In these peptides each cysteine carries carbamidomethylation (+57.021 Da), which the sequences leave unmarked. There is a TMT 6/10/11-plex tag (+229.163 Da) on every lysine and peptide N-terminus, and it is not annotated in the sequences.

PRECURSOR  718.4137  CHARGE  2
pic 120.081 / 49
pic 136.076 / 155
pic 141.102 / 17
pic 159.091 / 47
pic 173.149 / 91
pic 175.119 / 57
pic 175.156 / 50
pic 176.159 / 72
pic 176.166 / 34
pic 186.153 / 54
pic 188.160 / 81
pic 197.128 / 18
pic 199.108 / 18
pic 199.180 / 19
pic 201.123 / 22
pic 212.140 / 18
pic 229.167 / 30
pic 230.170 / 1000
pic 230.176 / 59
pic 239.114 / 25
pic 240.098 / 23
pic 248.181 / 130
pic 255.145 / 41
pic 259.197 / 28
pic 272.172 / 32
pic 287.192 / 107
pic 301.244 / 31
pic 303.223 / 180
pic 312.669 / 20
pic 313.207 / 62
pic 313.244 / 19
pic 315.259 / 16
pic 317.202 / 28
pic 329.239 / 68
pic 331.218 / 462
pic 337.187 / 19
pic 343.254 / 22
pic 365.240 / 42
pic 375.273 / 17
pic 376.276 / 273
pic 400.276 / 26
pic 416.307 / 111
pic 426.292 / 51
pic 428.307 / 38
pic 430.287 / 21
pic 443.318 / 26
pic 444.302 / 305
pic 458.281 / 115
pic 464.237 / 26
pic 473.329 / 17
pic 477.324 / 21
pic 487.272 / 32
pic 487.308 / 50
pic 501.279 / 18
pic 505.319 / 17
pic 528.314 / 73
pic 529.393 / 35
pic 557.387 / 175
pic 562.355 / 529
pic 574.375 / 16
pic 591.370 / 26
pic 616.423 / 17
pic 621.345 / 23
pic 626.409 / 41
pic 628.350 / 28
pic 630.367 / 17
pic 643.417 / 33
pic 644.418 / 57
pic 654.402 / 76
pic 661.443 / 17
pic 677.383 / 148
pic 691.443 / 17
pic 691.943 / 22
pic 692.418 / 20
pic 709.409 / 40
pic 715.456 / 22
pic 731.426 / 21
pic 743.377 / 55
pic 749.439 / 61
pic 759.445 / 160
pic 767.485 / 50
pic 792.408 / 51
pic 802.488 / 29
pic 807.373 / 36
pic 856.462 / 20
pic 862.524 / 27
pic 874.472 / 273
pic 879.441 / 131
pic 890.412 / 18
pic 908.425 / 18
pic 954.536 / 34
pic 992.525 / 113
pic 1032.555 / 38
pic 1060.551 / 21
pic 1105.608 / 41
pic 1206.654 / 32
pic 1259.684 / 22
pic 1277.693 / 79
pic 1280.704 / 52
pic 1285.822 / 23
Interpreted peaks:
ion	m/z
immonium W	159.091
internal LS	201.123
tag ion	230.170
a1	303.223
b1	331.218
y1	376.276
a2	416.307
b2-H2O	426.292
b2	444.302
a3	529.393
b3	557.387
y2	562.355
a4	616.423
b4-H2O	626.409
b4	644.418
y3	677.383
parent-H2O^2	709.409
b5	759.445
y4	792.408
b6-H2O	856.462
b6	874.472
y5	879.441
y6	992.525
a7	1032.555
b7	1060.551
y7	1105.608
Top candidate: TILSDDWK
Assignment confidence: secure
Also possible: none in contention
Elemental formula: C60[13C]8H108N12[15N]2O19; Theoretical neutral mass: 1434.8124 Da; Backbone bonds with an ion: 7 of 7; Protein: Contactin-1 (Cntn1, Q63198)

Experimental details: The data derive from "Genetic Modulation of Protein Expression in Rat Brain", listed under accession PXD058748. The sample comes from Rattus norvegicus. The sample: material: whole brain. Protein digestion was performed with trypsin. MS instrument: Orbitrap Fusion | fragmentation: HCD.